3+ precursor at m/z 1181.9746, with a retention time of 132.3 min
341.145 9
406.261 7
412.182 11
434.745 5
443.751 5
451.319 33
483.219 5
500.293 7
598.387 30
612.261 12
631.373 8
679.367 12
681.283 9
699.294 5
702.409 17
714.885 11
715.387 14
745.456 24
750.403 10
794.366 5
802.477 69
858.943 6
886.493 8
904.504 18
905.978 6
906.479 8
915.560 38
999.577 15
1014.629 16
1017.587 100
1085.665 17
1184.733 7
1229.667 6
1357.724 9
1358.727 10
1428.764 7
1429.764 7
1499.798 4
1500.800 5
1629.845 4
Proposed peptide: [TMTpro]-TGPAATTLPDGAAAESLVESSEVAVIGFFK[TMTpro], probability 99%
Mods: a TMTpro tag on the N-terminus and a TMTpro tag on K30 | Chemical formula: C147[13C]14H257N33[15N]4O51 | Monoisotopic mass: 3542.9005 Da | Bonds covered: 17 of 29 | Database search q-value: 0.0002 | Taxon: Homo sapiens | Observed mass: 3542.902 Da
Labelled peaks:
internal PDGA: 341.145
b1: 406.261
internal PDGAA: 412.182
y1: 451.319
internal PDGAAA: 483.219
y2: 598.387
b4: 631.373
b5: 702.409
y3: 745.456
y4: 802.477
b7-H2O: 886.493
b7: 904.504
y5: 915.560
b8-H2O: 999.577
y6: 1014.629
b8: 1017.587
y7: 1085.665
y8: 1184.733
b10: 1229.667
b12: 1357.724
b12 13C: 1358.727
b13: 1428.764
b13 13C: 1429.764
b14: 1499.798
b14 13C: 1500.800

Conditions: Organism of origin: Homo sapiens. Sample conditions: strain: GSC456; material: glioblastoma stem cells; health: glioblastoma; fraction: 04. Proteins were cut into peptides with trypsin. Instrument: Orbitrap Fusion Lumos; fragmentation: HCD.